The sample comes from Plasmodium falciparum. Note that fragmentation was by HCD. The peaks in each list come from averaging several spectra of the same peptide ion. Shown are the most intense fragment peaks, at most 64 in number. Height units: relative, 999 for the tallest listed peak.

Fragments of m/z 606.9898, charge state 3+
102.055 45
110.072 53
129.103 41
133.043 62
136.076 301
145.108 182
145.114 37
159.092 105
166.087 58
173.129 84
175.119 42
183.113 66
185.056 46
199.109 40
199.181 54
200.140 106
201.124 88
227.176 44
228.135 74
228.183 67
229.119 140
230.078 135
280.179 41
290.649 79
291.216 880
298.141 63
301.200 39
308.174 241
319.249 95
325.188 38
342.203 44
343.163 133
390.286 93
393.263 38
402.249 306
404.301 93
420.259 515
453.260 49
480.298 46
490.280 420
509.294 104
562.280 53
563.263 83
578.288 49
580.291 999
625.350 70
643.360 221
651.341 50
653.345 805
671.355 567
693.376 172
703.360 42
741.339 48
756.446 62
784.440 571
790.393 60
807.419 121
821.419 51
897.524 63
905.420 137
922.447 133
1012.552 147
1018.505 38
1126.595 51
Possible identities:
1) [iTRAQ4plex]-YISYLLDNLC[Carbamidomethyl]EK[iTRAQ4plex] - 0.99
Elemental formula: C77[13C]6H131N17[15N]2O24S | Explained intensity: 86% | Backbone bonds with an ion: 9 of 11
Ion assignments: 291.216 (y1); 420.259 (y2); 580.291 (y3); 290.649 (y3²⁺); 693.376 (y4); 807.419 (y5); 922.447 (y6); 308.174 (b1); 671.355 (b4); 784.440 (b5); 897.524 (b6); 1012.552 (b7); 1126.595 (b8); 402.249 (y2-H2O); 562.280 (y3-H2O); 563.263 (y3-NH3); 790.393 (y5-NH3); 905.420 (y6-NH3); 1018.505 (y7-NH3); 490.280 (b3-H2O); 653.345 (b4-H2O); 280.179 (a1); 393.263 (a2); 480.298 (a3); 643.360 (a4); 756.446 (a5); 173.129 (int(IS-CO)); 183.113 (int(IS-H2O)); 199.181 (int(LL-CO)); 200.140 (int(NL-CO)); 201.124 (int(IS)); 227.176 (int(LL)); 228.135 (int(NL)); 229.119 (int(LD)); 230.078 (int(DN)); 342.203 (int(LLD)); 343.163 (int(LDN)); 102.055 (Imm-E); 133.043 (Imm-C(cam)); 136.076 (Imm-Y); 145.108 (whole tag)